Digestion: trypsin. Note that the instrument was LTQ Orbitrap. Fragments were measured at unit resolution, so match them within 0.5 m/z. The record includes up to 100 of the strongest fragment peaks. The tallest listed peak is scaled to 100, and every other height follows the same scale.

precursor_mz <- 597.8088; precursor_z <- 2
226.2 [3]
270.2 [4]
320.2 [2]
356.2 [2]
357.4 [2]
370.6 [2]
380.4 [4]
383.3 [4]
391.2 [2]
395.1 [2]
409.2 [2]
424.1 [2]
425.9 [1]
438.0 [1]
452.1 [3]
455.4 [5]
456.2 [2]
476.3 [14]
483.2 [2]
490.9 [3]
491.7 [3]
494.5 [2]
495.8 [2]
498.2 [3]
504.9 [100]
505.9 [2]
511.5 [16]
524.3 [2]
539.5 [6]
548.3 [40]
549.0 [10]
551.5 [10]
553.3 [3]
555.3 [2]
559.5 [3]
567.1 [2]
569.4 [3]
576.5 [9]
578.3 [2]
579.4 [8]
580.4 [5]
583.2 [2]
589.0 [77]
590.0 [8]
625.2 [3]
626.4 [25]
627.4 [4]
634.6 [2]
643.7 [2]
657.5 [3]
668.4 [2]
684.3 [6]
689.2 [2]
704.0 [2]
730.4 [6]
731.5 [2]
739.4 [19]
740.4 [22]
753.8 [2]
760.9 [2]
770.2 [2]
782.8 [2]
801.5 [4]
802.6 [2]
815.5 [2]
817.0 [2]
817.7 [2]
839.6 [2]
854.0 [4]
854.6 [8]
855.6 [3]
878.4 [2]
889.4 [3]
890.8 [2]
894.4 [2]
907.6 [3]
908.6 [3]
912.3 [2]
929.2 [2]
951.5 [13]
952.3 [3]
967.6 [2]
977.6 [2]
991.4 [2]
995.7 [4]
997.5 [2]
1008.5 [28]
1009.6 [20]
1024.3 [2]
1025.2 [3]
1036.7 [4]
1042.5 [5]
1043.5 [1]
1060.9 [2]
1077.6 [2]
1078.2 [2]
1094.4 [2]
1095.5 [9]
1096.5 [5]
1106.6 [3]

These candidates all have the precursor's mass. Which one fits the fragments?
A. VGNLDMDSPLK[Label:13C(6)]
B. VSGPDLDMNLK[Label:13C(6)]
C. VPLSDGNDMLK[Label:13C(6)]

B, that is, VSGPDLDMNLK[Label:13C(6)].

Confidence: very strong, 99%
Peak labels:
504.9 → y9++
589.0 → precursor-H2O++
548.3 → y10++
1008.5 → y9
626.4 → y5
1009.6 → y9 13C
739.4 → y6
511.5 → y4
476.3 → y8++
951.5 → y8
551.5 → b6-H2O
1095.5 → y10
684.3 → b7
1042.5 → b10
1096.5 → y10 13C
627.4 → y5 13C
380.4 → y3
226.2 → b3-H2O
952.3 → y8 13C
569.4 → b6
1077.6 → y10-H2O
1043.5 → b10 13C